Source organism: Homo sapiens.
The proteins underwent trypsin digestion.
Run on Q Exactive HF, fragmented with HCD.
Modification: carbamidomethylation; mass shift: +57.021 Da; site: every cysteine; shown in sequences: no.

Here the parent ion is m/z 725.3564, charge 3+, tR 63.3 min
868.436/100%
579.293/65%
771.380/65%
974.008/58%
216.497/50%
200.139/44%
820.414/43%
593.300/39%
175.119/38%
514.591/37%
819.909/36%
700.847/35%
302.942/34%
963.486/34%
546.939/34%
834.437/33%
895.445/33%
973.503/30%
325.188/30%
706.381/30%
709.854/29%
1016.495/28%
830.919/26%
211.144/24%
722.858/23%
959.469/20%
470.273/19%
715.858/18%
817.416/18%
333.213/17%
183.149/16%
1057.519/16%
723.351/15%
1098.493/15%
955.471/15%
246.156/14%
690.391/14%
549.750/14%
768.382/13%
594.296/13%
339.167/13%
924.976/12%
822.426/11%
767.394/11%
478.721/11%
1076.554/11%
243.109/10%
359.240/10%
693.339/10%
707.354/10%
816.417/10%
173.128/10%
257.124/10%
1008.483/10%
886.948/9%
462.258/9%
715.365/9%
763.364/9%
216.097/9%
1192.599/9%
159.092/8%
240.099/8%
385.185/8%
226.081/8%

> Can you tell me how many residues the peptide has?
19 residues in total.

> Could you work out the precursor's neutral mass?
(m/z − 1.00728) × 3 = 2173.047 Da.

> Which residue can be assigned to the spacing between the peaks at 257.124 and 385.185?
Gap: 128.061 | Match: glutamine (Q) | Residue mass: 128.059

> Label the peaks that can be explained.
333.213 y3 +SVK | 462.258 y4 +E | 593.300 y5 +M | 706.381 y6 +I | 834.437 y7 +Q | 963.486 y8 +E | 1076.554 y9 +L | 830.919 y14²⁺ | 895.445 y15²⁺ +E | 959.469 y16²⁺ +Q | 1016.495 y17²⁺ +N | 257.124 b3 +AAN | 385.185 b4 +Q | 1098.493 b10 | 549.750 b10²⁺ | 816.417 y7-H2O | 817.416 y7-NH3 | 240.099 b3-NH3

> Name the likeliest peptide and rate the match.
* AANQEQRANDLEQIMESVK - 99%

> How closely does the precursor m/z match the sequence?
The theoretical m/z is 725.3551, which gives an error of +1.8 ppm.

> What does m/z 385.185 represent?
The signal at m/z 385.185 corresponds to b4, namely the first 4 residues (AANQ), charge 1+.